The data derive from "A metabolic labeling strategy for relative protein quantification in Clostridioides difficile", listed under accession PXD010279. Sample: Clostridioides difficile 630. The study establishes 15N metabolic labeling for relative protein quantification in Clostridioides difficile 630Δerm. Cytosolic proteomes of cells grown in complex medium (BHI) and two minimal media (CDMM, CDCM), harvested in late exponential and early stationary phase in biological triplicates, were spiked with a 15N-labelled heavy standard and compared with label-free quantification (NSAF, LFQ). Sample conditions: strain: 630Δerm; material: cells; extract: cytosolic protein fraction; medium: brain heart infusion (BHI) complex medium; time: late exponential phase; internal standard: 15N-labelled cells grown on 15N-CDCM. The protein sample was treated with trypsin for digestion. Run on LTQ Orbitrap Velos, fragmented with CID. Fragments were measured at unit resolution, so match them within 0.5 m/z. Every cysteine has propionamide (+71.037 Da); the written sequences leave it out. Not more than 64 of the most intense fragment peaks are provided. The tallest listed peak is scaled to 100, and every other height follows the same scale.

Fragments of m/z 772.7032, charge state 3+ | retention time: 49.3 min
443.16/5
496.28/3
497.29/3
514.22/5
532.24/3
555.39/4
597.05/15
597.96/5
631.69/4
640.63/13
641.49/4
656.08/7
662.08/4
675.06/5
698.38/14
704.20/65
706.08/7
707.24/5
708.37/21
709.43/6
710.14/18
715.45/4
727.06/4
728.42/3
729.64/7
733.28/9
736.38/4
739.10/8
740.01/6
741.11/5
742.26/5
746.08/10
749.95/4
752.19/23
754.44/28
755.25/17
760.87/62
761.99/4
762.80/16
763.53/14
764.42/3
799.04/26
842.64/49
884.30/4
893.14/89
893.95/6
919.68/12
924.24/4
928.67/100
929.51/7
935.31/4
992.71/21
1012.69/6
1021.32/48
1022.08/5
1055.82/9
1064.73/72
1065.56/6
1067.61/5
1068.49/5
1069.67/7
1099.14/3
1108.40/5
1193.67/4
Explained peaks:
  928.67 y18^2
  893.14 y17^2
  1064.73 y21^2
  842.64 y16^2
  1021.32 y20^2
  799.04 y15^2
  992.71 y19^2
  710.14 y21^3 or y6
  597.05 y11-H2O^2
  919.68 y18-H2O^2
  706.08 y13^2
  443.16 b5-H2O
  532.24 b6
Candidate peptides:
#1 TSSGQATSGESLTGADRYETAVK (confidence 0.99)
PTMs: none; Elemental formula: C94H154N28O40; Intensity explained: 49%; Protein match: Cell surface protein cwp84 (cwp84, Q183M1); Position in protein: 496-518; Taxon: Clostridioides difficile; Order not fixed by the main ion series: T1-S2, G9-E10, S11-K23